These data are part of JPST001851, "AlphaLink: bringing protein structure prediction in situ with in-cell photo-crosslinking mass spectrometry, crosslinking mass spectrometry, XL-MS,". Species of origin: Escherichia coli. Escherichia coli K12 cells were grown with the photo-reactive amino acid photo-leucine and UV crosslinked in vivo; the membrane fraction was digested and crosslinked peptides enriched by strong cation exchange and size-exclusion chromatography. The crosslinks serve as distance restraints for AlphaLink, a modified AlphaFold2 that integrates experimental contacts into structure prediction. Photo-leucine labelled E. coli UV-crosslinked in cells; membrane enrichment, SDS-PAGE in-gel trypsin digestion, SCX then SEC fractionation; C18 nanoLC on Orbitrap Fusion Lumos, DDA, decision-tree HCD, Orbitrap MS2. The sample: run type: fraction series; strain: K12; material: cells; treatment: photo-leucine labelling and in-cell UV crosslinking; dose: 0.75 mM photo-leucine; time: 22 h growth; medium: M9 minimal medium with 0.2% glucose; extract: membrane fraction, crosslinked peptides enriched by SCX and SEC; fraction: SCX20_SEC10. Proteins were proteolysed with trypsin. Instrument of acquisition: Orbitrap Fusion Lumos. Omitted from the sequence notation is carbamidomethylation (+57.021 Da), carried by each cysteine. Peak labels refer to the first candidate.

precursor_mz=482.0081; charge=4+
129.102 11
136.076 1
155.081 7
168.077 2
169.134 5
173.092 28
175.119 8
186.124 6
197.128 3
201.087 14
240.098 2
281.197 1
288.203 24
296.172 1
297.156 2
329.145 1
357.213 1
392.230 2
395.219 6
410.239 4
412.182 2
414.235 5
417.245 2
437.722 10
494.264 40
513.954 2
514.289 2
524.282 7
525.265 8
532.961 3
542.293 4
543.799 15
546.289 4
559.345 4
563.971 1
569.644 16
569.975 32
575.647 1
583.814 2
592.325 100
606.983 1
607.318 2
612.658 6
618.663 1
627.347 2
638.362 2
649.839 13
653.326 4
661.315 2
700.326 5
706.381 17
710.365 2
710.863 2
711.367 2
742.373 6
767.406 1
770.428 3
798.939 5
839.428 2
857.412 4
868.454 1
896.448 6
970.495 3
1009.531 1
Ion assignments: 169.13 PV-CO internal, 173.09 a2, 175.12 y1, 186.12 GK internal, 197.13 PV internal, 201.09 b2, 288.20 y2, 329.15 b3, 357.21 KLD internal, 395.22 y10+++, 414.24 GKLD internal, 417.25 y3, 437.72 y7++, 494.26 y8++, 513.95 y13+++, 514.29 y13+++ 13C, 532.96 y14+++, 543.80 y9++, 546.29 y4, 575.65 y15+++, 583.81 y10-NH3++, 592.33 y10++, 618.66 y16+++, 627.35 b6, 638.36 PVIGRD internal, 649.84 y11++, 661.32 y5, 706.38 y12++, 742.37 b7, 770.43 y13++, 798.94 y14++, 839.43 b8, 857.41 y7-NH3, 970.50 y8-NH3
Peptide: AEQGKLDPVIGRDEEIR, very high, 99%
Elemental formula: C81H137N25O29 | Precursor mass error: +1.0 ppm | Intensity explained: 71% | Protein match: Chaperone protein ClpB (clpB, P63285) | Residues: 172-188 | Protein's organism: Escherichia coli | Measured neutral mass: 1924.003 Da | Residues the ladder does not order: G11-R12